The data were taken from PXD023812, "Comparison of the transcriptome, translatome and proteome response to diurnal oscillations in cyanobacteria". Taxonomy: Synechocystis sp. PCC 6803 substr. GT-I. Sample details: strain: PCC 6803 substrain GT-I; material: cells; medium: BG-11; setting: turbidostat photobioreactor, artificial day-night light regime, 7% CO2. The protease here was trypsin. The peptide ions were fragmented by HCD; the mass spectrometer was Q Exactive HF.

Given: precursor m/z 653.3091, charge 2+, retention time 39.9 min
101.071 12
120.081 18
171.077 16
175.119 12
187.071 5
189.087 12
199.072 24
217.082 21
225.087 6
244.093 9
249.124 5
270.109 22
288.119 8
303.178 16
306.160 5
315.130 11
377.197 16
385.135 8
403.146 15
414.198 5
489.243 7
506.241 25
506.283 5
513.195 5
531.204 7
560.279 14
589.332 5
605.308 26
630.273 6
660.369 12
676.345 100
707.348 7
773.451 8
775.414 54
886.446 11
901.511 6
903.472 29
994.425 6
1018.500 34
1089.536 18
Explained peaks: 175.119 [y1], 306.160 [y2], 377.197 [y3], 506.241 [y4], 605.308 [y5], 676.345 [y6], 775.414 [y7], 903.472 [y8], 1018.500 [y9], 1089.536 [y10], 217.082 [b2], 288.119 [b3], 403.146 [b4], 531.204 [b5], 630.273 [b6], 886.446 [y8-NH3], 199.072 [b2-H2O], 270.109 [b3-H2O], 385.135 [b4-H2O], 513.195 [b5-H2O], 189.087 [a2], 187.071 [int. AD], 244.093 [int. DQ], 315.130 [int. ADQ], 414.198 [int. ADQV], 101.071 [imm Q]
Leading candidate: N(deam)TADQVAVEAMR
How sure: 0.99
Mods: deamidation on N1; Calculated mass: 1304.6031 Da; Share of listed intensity explained: 79%; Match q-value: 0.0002; From protein: D-fructose 1,6-bisphosphatase class 2/sedoheptulose 1,7-bisphosphatase (slr2094, P73922); Position in protein: 30-41; Organism: Synechocystis sp.